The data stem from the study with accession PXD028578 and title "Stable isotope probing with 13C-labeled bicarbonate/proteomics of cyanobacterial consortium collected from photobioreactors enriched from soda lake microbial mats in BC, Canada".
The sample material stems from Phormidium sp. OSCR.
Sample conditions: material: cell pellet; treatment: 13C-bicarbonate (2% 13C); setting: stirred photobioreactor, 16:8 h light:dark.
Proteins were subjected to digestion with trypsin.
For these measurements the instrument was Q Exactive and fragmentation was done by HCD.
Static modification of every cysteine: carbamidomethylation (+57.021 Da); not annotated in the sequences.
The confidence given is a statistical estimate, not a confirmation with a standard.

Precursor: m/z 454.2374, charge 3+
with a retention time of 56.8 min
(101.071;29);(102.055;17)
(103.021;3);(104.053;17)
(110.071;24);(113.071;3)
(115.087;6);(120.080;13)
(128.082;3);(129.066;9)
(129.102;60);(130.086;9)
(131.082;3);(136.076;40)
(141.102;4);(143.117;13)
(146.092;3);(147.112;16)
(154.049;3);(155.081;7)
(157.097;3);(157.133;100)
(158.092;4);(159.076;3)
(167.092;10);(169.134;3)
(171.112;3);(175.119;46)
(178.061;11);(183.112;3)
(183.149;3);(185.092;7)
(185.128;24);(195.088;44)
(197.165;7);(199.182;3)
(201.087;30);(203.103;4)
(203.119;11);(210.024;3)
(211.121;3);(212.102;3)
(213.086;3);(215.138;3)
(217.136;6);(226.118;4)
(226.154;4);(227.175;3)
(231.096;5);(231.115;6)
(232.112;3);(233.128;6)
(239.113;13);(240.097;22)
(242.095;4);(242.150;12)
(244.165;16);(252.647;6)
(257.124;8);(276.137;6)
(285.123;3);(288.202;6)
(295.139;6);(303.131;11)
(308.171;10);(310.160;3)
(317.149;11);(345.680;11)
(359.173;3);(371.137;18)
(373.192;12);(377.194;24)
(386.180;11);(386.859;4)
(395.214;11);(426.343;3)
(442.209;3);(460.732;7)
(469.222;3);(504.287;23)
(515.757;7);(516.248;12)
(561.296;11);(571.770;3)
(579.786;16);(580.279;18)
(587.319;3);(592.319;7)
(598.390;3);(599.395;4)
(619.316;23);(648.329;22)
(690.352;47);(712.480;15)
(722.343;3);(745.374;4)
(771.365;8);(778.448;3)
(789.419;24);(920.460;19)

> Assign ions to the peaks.
Q immonium = 101.071, M immonium = 104.053, a(2) = 157.133, y(1)-NH3 = 158.092, y(1) = 175.119, b(2) = 185.128, y(4)^2 = 252.647, y(5)^2 = 310.160, y(6)^2 = 345.680, internal QMV = 359.173, y(7)^2 = 395.214, y(8)^2 = 460.732, y(4) = 504.287, y(9)-H2O^2 = 515.757, y(9)-NH3^2 = 516.248, y(10)-H2O^2 = 579.786, y(10)-NH3^2 = 580.279, y(5) = 619.316, y(6) = 690.352, y(7) = 789.419, y(8) = 920.460

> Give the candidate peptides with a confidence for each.
ALQQMVADSNKR, firm, 99%

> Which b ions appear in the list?
b2.

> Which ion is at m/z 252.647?
Peak m/z 252.647 -> y(4)^2: the last 4 residues (SNKR), charge 2+.

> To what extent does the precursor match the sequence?
The theoretical value, m/z 454.2382, yields a relative error of -1.8 ppm.